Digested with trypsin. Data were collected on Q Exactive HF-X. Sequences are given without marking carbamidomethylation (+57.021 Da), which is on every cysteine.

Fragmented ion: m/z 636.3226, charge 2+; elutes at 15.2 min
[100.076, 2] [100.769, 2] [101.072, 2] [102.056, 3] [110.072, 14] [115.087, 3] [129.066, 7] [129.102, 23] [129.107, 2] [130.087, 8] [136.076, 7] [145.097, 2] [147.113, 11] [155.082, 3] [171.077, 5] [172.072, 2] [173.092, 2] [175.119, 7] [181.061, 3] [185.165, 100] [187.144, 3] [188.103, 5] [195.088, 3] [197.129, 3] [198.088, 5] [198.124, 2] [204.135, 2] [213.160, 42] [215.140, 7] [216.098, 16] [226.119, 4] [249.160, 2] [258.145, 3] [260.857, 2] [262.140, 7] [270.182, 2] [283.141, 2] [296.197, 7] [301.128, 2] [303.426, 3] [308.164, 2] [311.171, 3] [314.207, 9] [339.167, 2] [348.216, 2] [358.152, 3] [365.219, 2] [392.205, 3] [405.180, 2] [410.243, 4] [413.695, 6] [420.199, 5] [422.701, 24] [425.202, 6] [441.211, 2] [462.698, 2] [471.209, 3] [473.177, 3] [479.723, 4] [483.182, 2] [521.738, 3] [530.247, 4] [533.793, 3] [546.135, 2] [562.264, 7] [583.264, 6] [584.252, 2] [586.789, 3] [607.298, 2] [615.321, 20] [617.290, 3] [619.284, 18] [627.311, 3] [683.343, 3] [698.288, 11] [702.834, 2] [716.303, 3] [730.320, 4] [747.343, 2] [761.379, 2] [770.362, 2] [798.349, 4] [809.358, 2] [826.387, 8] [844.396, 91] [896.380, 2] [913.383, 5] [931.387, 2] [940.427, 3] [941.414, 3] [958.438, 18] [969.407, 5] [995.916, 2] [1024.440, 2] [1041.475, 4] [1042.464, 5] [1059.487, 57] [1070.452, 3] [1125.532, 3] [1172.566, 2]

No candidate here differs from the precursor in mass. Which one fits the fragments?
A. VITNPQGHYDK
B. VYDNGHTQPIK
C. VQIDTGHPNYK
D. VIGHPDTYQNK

The answer is A, VITNPQGHYDK. Series b and y, matched ions: 17 for A, 4 for B, 4 for C and 8 for D.

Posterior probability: 99%
Annotated peaks: 147.113: y(1) +K, 262.140: y(2) +D, 425.202: y(3) +Y, 562.264: y(4) +H, 619.284: y(5) +G, 747.343: y(6) +Q, 844.396: y(7) +P, 422.701: y(7)²⁺, 958.438: y(8) +N, 479.723: y(8)²⁺, 1059.487: y(9) +T, 530.247: y(9)²⁺, 1172.566: y(10) +I, 586.789: y(10)²⁺, 213.160: b(2) +VI, 314.207: b(3) +T, 1125.532: b(10), 129.102: y(1)-H2O, 130.087: y(1)-NH3, 730.320: y(6)-NH3, 826.387: y(7)-H2O, 413.695: y(7)-H2O²⁺, 940.427: y(8)-H2O, 941.414: y(8)-NH3, 471.209: y(8)-NH3²⁺, 1041.475: y(9)-H2O, 1042.464: y(9)-NH3, 521.738: y(9)-NH3²⁺, 296.197: b(3)-H2O, 410.243: b(4)-H2O, 185.165: a(2), 187.144: internal-IT-CO, 188.103: internal-TN-CO, 195.088: internal-GH, 197.129: internal-IT-H2O, 198.088: internal-TN-H2O, 198.124: internal-PQ-CO, 215.140: internal-IT, 216.098: internal-TN, 226.119: internal-PQ, 283.141: internal-PQG, 301.128: internal-HY, 358.152: internal-GHY, 420.199: internal-PQGH, 441.211: internal-TNPQ, 473.177: internal-GHYD, 583.264: internal-PQGHY, 698.288: internal-PQGHYD, 101.072: immonium Q, 110.072: immonium H, 136.076: immonium Y